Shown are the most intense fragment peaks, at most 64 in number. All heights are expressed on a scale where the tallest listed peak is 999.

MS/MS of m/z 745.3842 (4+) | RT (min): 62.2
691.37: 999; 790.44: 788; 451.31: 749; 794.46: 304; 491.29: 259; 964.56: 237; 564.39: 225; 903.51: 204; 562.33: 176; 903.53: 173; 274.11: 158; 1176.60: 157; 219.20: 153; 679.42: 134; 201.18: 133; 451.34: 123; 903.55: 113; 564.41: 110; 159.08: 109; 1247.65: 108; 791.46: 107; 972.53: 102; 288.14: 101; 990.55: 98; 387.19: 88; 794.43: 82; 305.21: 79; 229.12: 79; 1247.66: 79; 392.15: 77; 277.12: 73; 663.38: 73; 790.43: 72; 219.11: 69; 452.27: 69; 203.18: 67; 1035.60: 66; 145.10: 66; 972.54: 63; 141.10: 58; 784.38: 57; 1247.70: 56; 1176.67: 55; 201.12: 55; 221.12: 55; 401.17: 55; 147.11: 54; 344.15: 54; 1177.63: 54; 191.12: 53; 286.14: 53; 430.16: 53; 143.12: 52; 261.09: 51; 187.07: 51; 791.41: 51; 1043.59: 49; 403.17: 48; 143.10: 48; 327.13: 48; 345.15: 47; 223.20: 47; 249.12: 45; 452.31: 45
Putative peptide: (itraq8)-WAEVLSADAFSAFEDAGLDDIK(itraq8)
Estimated confidence: very high
Modified residues: an iTRAQ 8-plex tag on the N-terminus and an iTRAQ 8-plex tag on K22
Elemental formula: C121[13C]14H204N30[15N]2O43
Calculated monoisotopic mass: 2977.5170 Da
Precursor mass error: -3.1 ppm
Share of listed intensity explained: 63%
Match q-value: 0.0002
Observed mass: 2977.508 Da
Order not shown by the fragments: A7-D8, F10-D15, G17-L18
Annotation:
y1: 451.31
y2: 564.41
y3: 679.42
y4: 794.46
y6: 964.56
y7: 1035.60
b1: 491.29
b2: 562.33
b3: 691.37
b4: 790.44
b5: 903.53
b6: 990.55
b8: 1176.60
b9: 1247.66
y12-NH3²⁺: 784.38
b6-H2O: 972.54
b7-H2O: 1043.59
a3: 663.38
internal-AD: 187.07
internal-AF-CO: 191.12
internal-LS: 201.12
internal-AF: 219.11
internal-EV: 229.12
internal-FE-CO: 249.12
internal-FE: 277.12
internal-FED: 392.15
internal-GLDD: 401.17
tag ion: 305.21

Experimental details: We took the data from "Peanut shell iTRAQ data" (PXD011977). Sample organism: Arachis hypogaea. Sample details: run type: fraction series; material: shell; extract: high-pH reversed-phase peptide fraction; itraq channels: mixed treatment conditions. The digest was prepared with trypsin. The peptides were measured on TripleTOF 5600.